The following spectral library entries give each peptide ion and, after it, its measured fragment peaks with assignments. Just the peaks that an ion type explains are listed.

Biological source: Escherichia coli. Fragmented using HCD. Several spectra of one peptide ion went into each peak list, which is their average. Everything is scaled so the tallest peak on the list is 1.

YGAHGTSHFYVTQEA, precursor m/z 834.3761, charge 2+
#1 101.07:0.18 <imm Q>
#2 102.05:0.08 <imm E>
#3 110.07:0.75 <imm H>
#4 120.08:0.74 <imm F>
#5 136.08:0.53 <imm Y>
#6 183.11:0.08 <internal VT-H2O>
#7 201.09:0.35 <y2-H2O>
#8 201.12:0.11 <internal VT>
#9 212.10:0.12 <internal TQ-H2O>
#10 221.09:0.17 <b2>
#11 230.11:0.56 <internal TQ>
#12 240.10:0.09 <internal QE-H2O>
#13 258.11:0.17 <internal QE>
#14 283.14:0.14 <internal FY-CO>
#15 285.13:0.08 <internal HF>
#16 311.14:0.13 <internal FY>
#17 329.15:0.27 <y3-H2O>
#18 359.16:0.12 <internal TQE>
#19 397.17:0.16 <b8-H2O^2+>
#20 401.19:0.22 <a4>
#21 406.18:1.00 <b8^2+>
#22 429.19:0.14 <b4>
#23 431.18:0.11 <y4-NH3>
#24 448.20:0.08 <y4>
#25 479.71:0.80 <b9^2+>
#26 486.21:0.11 <b5>
#27 561.24:0.30 <b10^2+>
#28 587.26:0.14 <b6>
#29 652.30:0.09 <b12-H2O^2+>
#30 656.28:0.14 <b7-H2O>
#31 674.29:0.20 <b7>
#32 693.30:0.11 <y6-NH3>
#33 783.35:0.26 <a8>
#34 793.34:0.24 <b8-H2O>
#35 811.35:0.64 <b8>
#36 930.42:0.27 <a9>
#37 958.42:0.37 <b9>
#38 1093.49:0.14 <a10>
#39 1121.48:0.17 <b10>
Confidence in the match: 99%